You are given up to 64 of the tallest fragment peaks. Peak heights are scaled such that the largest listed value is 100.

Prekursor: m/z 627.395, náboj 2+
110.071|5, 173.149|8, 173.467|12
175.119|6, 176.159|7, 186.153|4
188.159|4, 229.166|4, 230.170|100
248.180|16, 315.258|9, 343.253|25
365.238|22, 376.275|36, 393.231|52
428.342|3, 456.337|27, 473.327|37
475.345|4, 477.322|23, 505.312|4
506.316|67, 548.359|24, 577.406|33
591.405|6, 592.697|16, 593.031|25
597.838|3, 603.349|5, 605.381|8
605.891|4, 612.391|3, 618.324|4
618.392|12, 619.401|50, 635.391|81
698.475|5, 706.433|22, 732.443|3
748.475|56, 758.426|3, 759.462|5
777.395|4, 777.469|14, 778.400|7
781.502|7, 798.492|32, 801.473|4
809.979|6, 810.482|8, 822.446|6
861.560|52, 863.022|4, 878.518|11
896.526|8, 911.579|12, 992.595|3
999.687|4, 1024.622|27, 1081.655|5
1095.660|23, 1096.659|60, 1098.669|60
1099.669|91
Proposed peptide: (tmt)-YLISATK(tmt), probability 99%
Calculated monoisotopic mass: 1252.7797 Da
Bond coverage: 6 of 6
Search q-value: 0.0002
Source protein: Acid phosphatase-like protein (CTHT_0009990, G0S0H0)
Peak assignments:
  230.170 whole tag
  365.238 a1
  376.275 y1
  393.231 b1
  477.322 y2
  506.316 b2
  548.359 y3
  591.405 a3
  618.392 precursor-18^2
  619.401 b3
  635.391 y4
  706.433 b4
  748.475 y5
  759.462 b5-18
  777.469 b5
  861.560 y6
  878.518 b6

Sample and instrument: Organism: Thermochaetoides thermophila. Mycelium ground in liquid nitrogen, phenol extraction, trypsin digestion, TMT-10plex labelling, high-pH reversed-phase fractionation; HILIC glycopeptide enrichment with PNGase F deglycosylation; nanoLC-MS/MS data-dependent acquisition on Orbitrap. The sample was digested using trypsin. Spectra were acquired by HCD fragmentation; the instrument was Q Exactive Plus.